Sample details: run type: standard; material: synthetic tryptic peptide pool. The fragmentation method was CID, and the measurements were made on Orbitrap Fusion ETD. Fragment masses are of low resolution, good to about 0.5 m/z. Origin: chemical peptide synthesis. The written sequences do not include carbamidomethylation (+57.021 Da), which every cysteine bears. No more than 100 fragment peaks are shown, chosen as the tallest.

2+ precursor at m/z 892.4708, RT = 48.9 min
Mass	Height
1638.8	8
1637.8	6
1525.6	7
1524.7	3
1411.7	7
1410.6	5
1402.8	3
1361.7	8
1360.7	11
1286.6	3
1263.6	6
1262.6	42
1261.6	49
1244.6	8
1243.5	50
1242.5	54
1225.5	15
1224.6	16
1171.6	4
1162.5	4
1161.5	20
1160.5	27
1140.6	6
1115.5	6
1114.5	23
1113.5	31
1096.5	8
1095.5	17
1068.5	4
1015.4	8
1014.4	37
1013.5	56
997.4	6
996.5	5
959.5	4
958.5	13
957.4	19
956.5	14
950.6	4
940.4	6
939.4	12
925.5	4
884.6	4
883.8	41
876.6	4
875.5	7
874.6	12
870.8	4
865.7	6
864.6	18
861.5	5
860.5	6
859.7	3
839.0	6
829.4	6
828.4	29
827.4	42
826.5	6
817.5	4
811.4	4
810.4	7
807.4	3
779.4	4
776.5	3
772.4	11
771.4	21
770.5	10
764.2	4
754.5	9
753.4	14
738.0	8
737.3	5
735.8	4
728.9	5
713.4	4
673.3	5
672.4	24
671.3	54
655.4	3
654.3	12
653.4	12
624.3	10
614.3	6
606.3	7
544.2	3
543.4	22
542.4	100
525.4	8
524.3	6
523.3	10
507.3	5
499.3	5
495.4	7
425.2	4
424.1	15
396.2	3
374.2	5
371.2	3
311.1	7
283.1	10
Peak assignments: 283.1 [a2]; 311.1 [b2]; 374.2 [y3]; 396.2 [a3]; 424.1 [b3]; 425.2 [b3 13C]; 495.4 [a4]; 507.3 [y10 2+]; 523.3 [b4]; 542.4 [y5]; 543.4 [y5 13C]; 606.3 [b5-H2O]; 624.3 [b5]; 653.4 [y6-H2O]; 654.3 [y6-NH3]; 655.4 [y6-NH3 13C]; 671.3 [y6]; 672.4 [y6 13C]; 737.3 [y14 2+]; 753.4 [y7-NH3 or b6-H2O]; 770.5 [y7]; 771.4 [b6]; 772.4 [b6 13C]; 827.4 [y8]; 828.4 [b7]; 829.4 [b7 13C]; 883.8 [precursor-H2O 2+]; 939.4 [b8-H2O or y9-NH3]; 956.5 [y9]; 957.4 [b8]; 958.5 [b8 13C]; 1013.5 [y10]; 1095.5 [b10-H2O]; 1096.5 [b10-H2O 13C]; 1113.5 [b10]; 1114.5 [b10 13C]; 1160.5 [y11]; 1161.5 [y11 13C]; 1224.6 [b11-H2O]; 1225.5 [b11-H2O 13C]; 1242.5 [b11]; 1243.5 [b11 13C]; 1261.6 [y12]; 1262.6 [y12 13C]; 1360.7 [y13]; 1361.7 [y13 13C]; 1410.6 [b13]; 1524.7 [b14]; 1637.8 [b15]
Peptide call: YFLVTFGEGVEPANLK
Est. probability: 0.99
Modifications: none | Calculated mass: 1782.9192 Da | Mass error: +4.4 ppm | Explained intensity: 76% | Cleavages seen: 13 of 15 | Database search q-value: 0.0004 | Precursor neutral mass: 1782.927 Da | Order not shown by the fragments: Y1-F2, P12-A13